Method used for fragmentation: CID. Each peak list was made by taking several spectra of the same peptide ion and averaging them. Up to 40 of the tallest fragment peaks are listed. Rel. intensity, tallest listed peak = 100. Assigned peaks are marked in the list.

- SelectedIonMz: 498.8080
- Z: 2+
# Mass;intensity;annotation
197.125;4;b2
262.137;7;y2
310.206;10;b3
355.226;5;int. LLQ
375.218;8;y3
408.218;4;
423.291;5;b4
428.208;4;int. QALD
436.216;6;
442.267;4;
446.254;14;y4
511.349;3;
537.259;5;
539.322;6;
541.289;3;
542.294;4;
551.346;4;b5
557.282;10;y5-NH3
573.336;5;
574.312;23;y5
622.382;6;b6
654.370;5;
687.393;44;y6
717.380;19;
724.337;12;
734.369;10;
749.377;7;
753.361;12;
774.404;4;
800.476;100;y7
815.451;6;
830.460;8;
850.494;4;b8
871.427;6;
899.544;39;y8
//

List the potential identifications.
* PVLLQALDK 99%

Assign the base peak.
m/z 800.476: y7, the last 7 residues (LLQALDK), charge 1+.